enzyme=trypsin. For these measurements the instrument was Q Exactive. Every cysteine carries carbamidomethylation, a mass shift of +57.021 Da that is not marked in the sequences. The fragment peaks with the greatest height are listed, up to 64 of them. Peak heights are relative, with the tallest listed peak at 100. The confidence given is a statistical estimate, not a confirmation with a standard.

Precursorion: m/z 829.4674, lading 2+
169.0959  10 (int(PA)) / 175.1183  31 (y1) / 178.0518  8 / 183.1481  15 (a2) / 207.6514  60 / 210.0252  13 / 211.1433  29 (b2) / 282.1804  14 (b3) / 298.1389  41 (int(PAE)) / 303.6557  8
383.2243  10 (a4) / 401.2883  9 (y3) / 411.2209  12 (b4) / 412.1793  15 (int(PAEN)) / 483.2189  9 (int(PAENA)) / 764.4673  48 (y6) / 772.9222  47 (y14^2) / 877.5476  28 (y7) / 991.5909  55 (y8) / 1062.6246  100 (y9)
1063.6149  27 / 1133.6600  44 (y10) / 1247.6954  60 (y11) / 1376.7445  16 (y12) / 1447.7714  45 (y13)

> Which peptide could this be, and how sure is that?
1. LPAENAANISYLLLR: 99%

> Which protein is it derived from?
Prealbumin-like fold domain-containing protein (RAM_41670, A0A9R0P5Q8), residues 98 to 112.

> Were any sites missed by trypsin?
Zero.

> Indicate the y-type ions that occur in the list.
y1, y3, y6, y7, y8, y9, y10, y11, y12, y13 and y14.

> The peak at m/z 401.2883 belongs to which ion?
m/z 401.2883 corresponds to y3, i.e. the last 3 residues (LLR), charge 1+.